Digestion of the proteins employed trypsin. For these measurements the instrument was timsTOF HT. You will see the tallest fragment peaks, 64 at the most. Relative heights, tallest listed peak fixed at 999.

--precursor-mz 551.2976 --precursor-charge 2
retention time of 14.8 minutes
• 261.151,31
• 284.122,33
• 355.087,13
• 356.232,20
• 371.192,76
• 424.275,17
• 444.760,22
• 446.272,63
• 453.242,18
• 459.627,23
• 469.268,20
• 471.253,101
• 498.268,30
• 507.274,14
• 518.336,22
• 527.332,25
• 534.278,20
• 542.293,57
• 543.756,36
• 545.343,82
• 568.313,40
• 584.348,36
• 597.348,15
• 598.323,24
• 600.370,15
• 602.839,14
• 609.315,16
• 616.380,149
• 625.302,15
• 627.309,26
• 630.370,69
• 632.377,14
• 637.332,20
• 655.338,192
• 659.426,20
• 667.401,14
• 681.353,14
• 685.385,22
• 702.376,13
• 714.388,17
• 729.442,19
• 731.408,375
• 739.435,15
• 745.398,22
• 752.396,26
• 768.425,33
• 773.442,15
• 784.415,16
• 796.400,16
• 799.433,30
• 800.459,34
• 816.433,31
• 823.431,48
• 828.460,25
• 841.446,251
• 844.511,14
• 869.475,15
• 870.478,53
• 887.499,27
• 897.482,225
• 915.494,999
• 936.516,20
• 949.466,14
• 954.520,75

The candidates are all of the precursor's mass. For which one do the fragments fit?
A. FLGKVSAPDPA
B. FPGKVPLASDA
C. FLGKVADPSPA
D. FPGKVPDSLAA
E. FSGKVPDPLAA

Choice C, FLGKVADPSPA.

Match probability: 0.99
Ion assignments: internal ADP at 284.122; y4 at 371.192; b4 at 446.272; b10-NH3++ at 498.268; b5-H2O at 527.332; precursor-H2O++ at 542.293; b5 at 545.343; b6 at 616.380; b7-NH3 at 714.388; b7 at 731.408; y8 at 784.415; a8 at 800.459; y9-H2O at 823.431; b8 at 828.460; y9 at 841.446; a9 at 887.499; b9-H2O at 897.482; b9 at 915.494; y10-H2O at 936.516; y10 at 954.520